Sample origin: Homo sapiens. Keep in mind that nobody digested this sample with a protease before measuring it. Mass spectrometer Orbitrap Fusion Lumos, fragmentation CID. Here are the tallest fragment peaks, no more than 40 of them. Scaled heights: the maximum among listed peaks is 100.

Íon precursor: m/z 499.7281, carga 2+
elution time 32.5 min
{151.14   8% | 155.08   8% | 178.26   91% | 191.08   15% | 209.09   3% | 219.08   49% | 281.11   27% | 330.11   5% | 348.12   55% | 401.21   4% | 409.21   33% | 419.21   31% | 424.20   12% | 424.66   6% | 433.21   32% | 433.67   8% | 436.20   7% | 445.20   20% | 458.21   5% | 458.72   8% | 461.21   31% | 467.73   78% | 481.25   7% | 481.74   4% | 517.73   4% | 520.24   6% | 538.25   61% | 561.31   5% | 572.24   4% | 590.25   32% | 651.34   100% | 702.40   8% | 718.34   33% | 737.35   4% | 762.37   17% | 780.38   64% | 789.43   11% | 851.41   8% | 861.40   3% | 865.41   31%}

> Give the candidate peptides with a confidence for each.
M(+15.99)AEIEKFD
Confidence: 0.99
Other contenders: none

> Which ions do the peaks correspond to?
b2-CH4SO+	155.08
a2+	191.08
b2+	219.08
y2+	281.11
b3-H2O+	330.11
b3+	348.12
y3+	409.21
b7-H2O++	424.20
b7++	433.21
b4+	461.21
precursor-CH4SO++	467.73
y4-H2O+	520.24
y4+	538.25
b5-H2O+	572.24
b5+	590.25
y5+	651.34
b6+	718.34
y6-H2O+	762.37
y6+	780.38
y7+	851.41
b7+	865.41

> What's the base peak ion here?
The annotation at m/z 651.34 is y5+, which stands for the last 5 residues (IEKFD), charge 1+.

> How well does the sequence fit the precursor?
m/z (calc) = 499.7286; error = -1.0 ppm.

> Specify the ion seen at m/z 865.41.
m/z 865.41 is b7+: the first 7 residues (MAEIEKF), charge 1+.

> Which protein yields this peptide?
Thymosin beta-4, Y-chromosomal (TMSB4Y, O14604), residues 7 to 14; it is shared, with other genes numbering 1.